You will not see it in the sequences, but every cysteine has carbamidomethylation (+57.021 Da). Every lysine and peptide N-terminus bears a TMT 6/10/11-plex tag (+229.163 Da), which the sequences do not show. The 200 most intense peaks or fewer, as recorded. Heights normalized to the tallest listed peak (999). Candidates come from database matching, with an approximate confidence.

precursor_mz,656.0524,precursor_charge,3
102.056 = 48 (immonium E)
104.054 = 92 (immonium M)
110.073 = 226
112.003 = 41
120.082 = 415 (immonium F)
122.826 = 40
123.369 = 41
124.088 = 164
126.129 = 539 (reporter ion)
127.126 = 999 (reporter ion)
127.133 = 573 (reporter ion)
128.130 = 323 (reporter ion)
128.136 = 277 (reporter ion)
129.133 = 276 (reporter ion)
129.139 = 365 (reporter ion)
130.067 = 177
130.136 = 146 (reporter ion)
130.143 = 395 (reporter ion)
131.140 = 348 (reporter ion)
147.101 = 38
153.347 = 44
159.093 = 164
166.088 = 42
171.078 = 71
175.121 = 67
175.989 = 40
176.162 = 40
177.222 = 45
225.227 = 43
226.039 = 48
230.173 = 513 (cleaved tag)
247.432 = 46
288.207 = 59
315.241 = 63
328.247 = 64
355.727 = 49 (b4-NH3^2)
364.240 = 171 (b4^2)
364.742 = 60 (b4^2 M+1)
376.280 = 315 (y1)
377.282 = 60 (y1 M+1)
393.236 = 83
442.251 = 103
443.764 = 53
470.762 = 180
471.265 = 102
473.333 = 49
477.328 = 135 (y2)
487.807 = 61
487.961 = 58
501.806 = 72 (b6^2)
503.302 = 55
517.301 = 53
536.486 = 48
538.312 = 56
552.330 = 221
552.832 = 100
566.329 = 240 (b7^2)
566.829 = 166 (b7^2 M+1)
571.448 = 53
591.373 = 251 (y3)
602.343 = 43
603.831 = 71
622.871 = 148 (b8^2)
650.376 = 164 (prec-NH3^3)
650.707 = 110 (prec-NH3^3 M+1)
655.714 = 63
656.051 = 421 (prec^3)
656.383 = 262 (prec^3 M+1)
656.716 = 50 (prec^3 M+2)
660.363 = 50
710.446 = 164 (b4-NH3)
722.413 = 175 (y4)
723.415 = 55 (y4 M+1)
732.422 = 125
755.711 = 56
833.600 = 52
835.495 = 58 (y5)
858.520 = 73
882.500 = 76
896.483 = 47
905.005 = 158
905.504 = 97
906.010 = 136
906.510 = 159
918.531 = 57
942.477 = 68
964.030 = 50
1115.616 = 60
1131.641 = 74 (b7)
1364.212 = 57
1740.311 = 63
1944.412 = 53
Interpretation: LLRDFQELMNTK 99%
Monoisotopic mass: 1965.1123 Da
Error: +11.7 ppm
Cleavages seen: 7 of 11
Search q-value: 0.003
Precursor neutral mass: 1965.135 Da

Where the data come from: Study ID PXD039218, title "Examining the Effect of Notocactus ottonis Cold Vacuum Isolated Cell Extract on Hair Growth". Conditions of this sample: organism: Mus musculus; material: skin; treatment: vehicle (propylene glycol, ethanol, water); time: 1 week; fraction: 4. For digestion, trypsin was used. The instrument was Q Exactive, and the fragmentation method was HCD.